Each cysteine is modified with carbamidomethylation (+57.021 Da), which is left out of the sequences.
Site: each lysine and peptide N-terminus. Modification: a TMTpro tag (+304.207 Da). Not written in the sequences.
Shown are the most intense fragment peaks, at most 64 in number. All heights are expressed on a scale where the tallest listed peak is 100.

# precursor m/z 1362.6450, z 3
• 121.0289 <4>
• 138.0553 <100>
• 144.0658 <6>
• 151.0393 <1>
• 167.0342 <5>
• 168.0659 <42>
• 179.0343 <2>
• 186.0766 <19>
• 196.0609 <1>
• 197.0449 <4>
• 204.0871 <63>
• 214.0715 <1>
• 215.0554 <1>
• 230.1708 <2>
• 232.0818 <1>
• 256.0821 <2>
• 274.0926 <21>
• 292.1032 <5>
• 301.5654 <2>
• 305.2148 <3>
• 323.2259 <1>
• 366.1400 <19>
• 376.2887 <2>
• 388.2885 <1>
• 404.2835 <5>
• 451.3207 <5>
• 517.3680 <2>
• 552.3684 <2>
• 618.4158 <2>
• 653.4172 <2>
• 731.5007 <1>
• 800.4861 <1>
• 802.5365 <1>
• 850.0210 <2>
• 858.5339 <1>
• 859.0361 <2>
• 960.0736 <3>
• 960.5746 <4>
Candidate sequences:
- VLTLANFTTK carrying about 2368 Da of N-glycan of unsettled composition, taking the precursor as the M+2 isotope peak, fairly confident
Neutral mass: 4084.913 Da
Ion assignments:
138.0553: ox HexNAc fragment
204.0871: ox HexNAc
168.0659: ox HexNAc-2H2O
274.0926: ox NeuAc-H2O
186.0766: ox HexNAc-H2O
366.1400: ox HexHexNAc
144.0658: ox HexNAc fragment
292.1032: ox NeuAc
451.3207: y1
404.2835: b1
960.5746: Y1 2+ isotope
305.2148: tag ion
960.0736: Y1 2+
517.3680: b2
859.0361: Y0 2+ isotope
376.2887: a1
552.3684: y2
653.4172: y3
618.4158: b3
858.5339: Y0 2+
802.5365: b5
800.4861: y4
731.5007: b4

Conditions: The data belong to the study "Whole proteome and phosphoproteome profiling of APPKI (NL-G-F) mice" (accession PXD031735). Material from Mus musculus was analysed. Recorded for this sample: material: brain. Protease for the digest: trypsin. Fragmentation: HCD; instrument: Q Exactive HF.